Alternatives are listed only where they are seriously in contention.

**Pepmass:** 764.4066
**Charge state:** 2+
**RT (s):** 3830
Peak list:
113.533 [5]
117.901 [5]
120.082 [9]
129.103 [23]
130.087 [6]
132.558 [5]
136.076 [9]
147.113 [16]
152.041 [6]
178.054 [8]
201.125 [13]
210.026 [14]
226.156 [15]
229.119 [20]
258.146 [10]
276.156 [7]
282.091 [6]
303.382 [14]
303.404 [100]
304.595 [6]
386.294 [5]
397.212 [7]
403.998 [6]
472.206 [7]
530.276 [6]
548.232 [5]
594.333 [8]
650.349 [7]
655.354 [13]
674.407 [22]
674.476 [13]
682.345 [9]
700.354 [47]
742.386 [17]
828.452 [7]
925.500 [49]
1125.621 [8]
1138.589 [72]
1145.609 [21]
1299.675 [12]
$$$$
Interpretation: VESSSLPKPPTEEK (90%)
Modified residues: none | Chemical formula: C66H110N16O25 | Error: +10.4 ppm | Share of listed intensity explained: 38% | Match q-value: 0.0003 | Protein: Lon protease homolog, mitochondrial (Lon, Q7KUT2) | Residues: 276-289 | Protein's organism: Drosophila melanogaster | Observed mass: 1526.799 Da | Order not shown by the fragments: V1-E2, S5-P7, P10-E12
Peak labels: {"b9": 925.50, "b7": 700.35, "y1-18": 129.10, "b2": 229.12, "y1": 147.11, "a2": 201.13, "y12": 1299.68, "y2-18": 258.15, "b7-18": 682.35, "y10": 1125.62, "b8": 828.45, "y12^2": 650.35, "b5-18": 472.21, "y2": 276.16, "y1-17": 130.09}

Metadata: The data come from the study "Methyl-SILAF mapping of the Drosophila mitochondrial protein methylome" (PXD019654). The sample was obtained from Drosophila melanogaster. Digestion was done with trypsin. Fragmentation method: HCD.